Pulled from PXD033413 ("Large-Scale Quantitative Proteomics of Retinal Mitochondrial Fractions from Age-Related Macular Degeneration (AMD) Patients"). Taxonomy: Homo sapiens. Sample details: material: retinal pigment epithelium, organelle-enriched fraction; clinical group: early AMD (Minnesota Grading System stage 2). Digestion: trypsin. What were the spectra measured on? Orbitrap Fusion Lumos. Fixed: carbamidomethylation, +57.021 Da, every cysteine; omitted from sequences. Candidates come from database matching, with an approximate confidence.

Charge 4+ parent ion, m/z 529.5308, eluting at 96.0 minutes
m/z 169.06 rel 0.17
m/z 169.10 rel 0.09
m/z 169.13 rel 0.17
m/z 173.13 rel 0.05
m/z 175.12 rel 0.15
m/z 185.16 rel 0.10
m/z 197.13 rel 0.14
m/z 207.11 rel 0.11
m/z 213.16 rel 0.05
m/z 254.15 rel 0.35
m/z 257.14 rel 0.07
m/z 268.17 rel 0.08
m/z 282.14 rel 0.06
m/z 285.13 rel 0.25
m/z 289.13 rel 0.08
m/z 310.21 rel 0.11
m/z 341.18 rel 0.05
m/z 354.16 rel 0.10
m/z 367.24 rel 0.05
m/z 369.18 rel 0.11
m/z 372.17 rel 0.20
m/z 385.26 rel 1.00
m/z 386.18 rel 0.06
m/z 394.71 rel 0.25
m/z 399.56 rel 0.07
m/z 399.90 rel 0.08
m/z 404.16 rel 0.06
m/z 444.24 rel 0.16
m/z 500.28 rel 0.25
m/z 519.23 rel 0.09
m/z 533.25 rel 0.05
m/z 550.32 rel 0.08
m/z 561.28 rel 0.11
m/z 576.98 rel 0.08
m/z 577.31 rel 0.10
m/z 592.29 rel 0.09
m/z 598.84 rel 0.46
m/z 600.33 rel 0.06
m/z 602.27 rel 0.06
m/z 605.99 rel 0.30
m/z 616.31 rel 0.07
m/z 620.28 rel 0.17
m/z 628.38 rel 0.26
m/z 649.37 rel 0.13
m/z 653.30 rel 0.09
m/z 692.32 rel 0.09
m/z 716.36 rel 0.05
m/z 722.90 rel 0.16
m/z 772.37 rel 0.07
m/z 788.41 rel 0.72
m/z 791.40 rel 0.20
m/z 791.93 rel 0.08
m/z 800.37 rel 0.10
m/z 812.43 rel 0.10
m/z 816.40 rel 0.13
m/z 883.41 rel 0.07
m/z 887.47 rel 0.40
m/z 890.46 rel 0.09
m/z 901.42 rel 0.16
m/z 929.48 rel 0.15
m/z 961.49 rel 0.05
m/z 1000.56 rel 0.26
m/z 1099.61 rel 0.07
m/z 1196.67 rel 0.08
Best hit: EGISFHFTPVLVCKDPIR
Probability correct: 99%
Could also be: none
Chemical formula: C97H151N25O26S; Monoisotopic mass: 2114.0983 Da; Precursor mass error: -2.0 ppm; Bonds covered: 13 of 17; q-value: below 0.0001; Taxon: Homo sapiens; Observed mass: 2114.094 Da; Order taken from the database: E1-I3, F5-H6, P16-I17
Ions assigned:
m/z 169.06 rel 0.17 annotation b2-H2O+
m/z 169.10 rel 0.09 annotation ?
m/z 169.13 rel 0.17 annotation internal PV-CO
m/z 173.13 rel 0.05 annotation ?
m/z 175.12 rel 0.15 annotation y1+
m/z 185.16 rel 0.10 annotation internal VL-CO
m/z 197.13 rel 0.14 annotation internal PV
m/z 207.11 rel 0.11 annotation ?
m/z 213.16 rel 0.05 annotation internal VL
m/z 254.15 rel 0.35 annotation ?
m/z 257.14 rel 0.07 annotation internal FH-CO
m/z 268.17 rel 0.08 annotation ?
m/z 282.14 rel 0.06 annotation b3-H2O+
m/z 285.13 rel 0.25 annotation internal FH
m/z 289.13 rel 0.08 annotation internal CK
m/z 310.21 rel 0.11 annotation internal PVL
m/z 341.18 rel 0.05 annotation internal KDP
m/z 354.16 rel 0.10 annotation internal SFH-H2O
m/z 367.24 rel 0.05 annotation ?
m/z 369.18 rel 0.11 annotation b4-H2O+
m/z 372.17 rel 0.20 annotation internal SFH
m/z 385.26 rel 1.00 annotation y3+
m/z 386.18 rel 0.06 annotation internal HFT
m/z 394.71 rel 0.25 annotation y6++
m/z 399.56 rel 0.07 annotation y10+++
m/z 399.90 rel 0.08 annotation y10+++ isotope
m/z 404.16 rel 0.06 annotation internal CKD
m/z 444.24 rel 0.16 annotation y7++
m/z 500.28 rel 0.25 annotation y4+
m/z 519.23 rel 0.09 annotation internal SFHF
m/z 533.25 rel 0.05 annotation internal FHFT
m/z 550.32 rel 0.08 annotation y9++
m/z 561.28 rel 0.11 annotation ?
m/z 576.98 rel 0.08 annotation y14+++
m/z 577.31 rel 0.10 annotation y14+++ isotope
m/z 592.29 rel 0.09 annotation ?
m/z 598.84 rel 0.46 annotation y10++
m/z 600.33 rel 0.06 annotation ?
m/z 602.27 rel 0.06 annotation ?
m/z 605.99 rel 0.30 annotation y15+++
m/z 616.31 rel 0.07 annotation ?
m/z 620.28 rel 0.17 annotation ?
m/z 628.38 rel 0.26 annotation y5+
m/z 649.37 rel 0.13 annotation y11++
m/z 653.30 rel 0.09 annotation b6-H2O+
m/z 692.32 rel 0.09 annotation ?
m/z 716.36 rel 0.05 annotation ?
m/z 722.90 rel 0.16 annotation y12++
m/z 772.37 rel 0.07 annotation ?
m/z 788.41 rel 0.72 annotation y6+
m/z 791.40 rel 0.20 annotation ?
m/z 791.93 rel 0.08 annotation ?
m/z 800.37 rel 0.10 annotation b7-H2O+
m/z 812.43 rel 0.10 annotation ?
m/z 816.40 rel 0.13 annotation ?
m/z 883.41 rel 0.07 annotation ?
m/z 887.47 rel 0.40 annotation y7+
m/z 890.46 rel 0.09 annotation ?
m/z 901.42 rel 0.16 annotation b8-H2O+
m/z 929.48 rel 0.15 annotation ?
m/z 961.49 rel 0.05 annotation ?
m/z 1000.56 rel 0.26 annotation y8+
m/z 1099.61 rel 0.07 annotation ?
m/z 1196.67 rel 0.08 annotation y10+